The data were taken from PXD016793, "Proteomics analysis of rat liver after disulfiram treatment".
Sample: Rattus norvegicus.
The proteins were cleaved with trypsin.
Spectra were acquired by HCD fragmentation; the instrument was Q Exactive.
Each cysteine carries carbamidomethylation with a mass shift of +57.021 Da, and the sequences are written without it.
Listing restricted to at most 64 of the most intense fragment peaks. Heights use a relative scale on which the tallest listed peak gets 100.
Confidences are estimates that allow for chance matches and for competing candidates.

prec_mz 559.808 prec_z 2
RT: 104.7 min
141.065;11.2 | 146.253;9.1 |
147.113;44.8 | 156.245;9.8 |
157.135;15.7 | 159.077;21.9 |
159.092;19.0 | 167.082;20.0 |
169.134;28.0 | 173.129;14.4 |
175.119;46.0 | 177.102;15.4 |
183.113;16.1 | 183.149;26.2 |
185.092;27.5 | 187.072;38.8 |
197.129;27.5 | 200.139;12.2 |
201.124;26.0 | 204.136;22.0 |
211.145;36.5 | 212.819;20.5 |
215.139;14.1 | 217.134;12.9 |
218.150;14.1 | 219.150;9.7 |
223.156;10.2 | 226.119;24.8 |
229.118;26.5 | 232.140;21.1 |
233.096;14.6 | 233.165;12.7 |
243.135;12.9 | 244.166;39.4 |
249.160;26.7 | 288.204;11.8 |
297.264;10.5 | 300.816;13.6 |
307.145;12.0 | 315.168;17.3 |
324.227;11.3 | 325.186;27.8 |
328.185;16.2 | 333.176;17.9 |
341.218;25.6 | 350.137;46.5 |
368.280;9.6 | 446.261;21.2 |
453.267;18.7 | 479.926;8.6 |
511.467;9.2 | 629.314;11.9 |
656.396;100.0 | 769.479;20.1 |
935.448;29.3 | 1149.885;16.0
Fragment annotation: y1+ = 147.11; y2+ = 204.14; y3+ = 333.18; y4+ = 446.26; y6+ = 656.40; y7+ = 769.48; b2+ = 187.07; b3+ = 350.14; y3-H2O+ = 315.17; a2+ = 159.08; int LPL = 324.23; int PLLQ(deam) = 453.27
Proposed peptide: GEYLPLLQ(deam)GK
Estimated probability: 0.99
Modified residues: deamidation on Q8
Molecular formula: C52H83N11O16
Calculated monoisotopic mass: 1117.6019 Da
Intensity explained: 32%
Backbone bonds with an ion: 7 of 9
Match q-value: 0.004
Protein match: Ornithine transcarbamylase, mitochondrial (Otc, P00481)
Location: 71-80
Species: Rattus norvegicus
Neutral mass: 1117.601 Da
Stretches of unproven order: G1-E2, P5-L6